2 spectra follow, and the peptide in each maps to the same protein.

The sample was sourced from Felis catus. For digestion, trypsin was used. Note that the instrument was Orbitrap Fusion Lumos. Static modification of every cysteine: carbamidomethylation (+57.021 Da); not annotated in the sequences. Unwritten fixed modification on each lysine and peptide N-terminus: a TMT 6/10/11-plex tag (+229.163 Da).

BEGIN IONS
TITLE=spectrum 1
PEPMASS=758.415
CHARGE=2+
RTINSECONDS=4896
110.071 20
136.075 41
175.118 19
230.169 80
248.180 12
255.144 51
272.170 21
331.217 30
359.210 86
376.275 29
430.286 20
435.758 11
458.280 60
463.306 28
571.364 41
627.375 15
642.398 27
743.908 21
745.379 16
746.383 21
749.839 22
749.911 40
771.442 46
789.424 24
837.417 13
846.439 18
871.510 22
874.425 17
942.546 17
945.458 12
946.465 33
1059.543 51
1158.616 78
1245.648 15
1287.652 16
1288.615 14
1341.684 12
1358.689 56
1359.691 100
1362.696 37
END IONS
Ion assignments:
175.118: y1
230.169: intact tag
255.144: y2-NH3
272.170: y2
331.217: a1
359.210: b1
430.286: a2
458.280: b2
571.364: b3
642.398: b4
745.379: y7
771.442: b5
874.425: y8
945.458: y9
Putative IDs:
#1 EVLAEVASESPR 99%

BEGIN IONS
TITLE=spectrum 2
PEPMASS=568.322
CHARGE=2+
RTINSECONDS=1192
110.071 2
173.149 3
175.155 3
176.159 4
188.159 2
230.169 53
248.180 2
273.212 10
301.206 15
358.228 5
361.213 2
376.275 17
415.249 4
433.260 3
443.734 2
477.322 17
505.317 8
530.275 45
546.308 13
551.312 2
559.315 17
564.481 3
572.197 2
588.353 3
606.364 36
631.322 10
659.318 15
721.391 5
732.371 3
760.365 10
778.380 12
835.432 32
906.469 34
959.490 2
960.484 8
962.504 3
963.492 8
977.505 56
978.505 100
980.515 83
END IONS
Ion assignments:
230.169: intact tag
273.212: a1
301.206: b1
358.228: b2
376.275: y1
415.249: b3
477.322: y2
530.275: b4
559.315: precursor-H2O++
588.353: y3-H2O
606.364: y3
631.322: a5
659.318: b5
721.391: y4
732.371: a6
760.365: b6
835.432: y6
Putative IDs:
#1 AGGDETK 99%

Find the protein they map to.
Na(+)/H(+) exchange regulatory cofactor NHE-RF (SLC9A3R1, A0ABI8AF27).

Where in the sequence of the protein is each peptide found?
AGGDETK (228-234), EVLAEVASESPR (278-289).

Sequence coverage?
They account for 19 of the protein's 366 residues (5%).